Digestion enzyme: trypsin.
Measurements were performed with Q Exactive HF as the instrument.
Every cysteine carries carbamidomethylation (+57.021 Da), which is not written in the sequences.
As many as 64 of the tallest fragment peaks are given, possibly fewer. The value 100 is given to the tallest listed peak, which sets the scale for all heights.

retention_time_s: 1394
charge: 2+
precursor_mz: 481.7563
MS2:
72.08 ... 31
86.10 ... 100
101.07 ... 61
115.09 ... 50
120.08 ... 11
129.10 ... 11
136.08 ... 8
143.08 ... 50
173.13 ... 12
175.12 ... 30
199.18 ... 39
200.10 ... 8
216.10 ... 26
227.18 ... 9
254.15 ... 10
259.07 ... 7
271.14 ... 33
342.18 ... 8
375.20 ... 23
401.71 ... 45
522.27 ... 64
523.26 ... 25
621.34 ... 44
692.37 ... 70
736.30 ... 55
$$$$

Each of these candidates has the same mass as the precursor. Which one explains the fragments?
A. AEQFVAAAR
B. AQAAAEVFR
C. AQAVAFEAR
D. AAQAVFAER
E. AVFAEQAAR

D
b and y ions with a match: 1 for A, 6 for B, 6 for C, 8 for D and 1 for E.

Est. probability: 0.99
Matched peaks: 692.37 y6, 522.27 y4, 101.07 imm Q, 143.08 b2, 115.09 a2, 401.71 y7-H2O++, 621.34 y5, 271.14 b3, 72.08 imm V, 175.12 y1, 375.20 y3, 120.08 imm F, 342.18 b4, 200.10 internal-AQ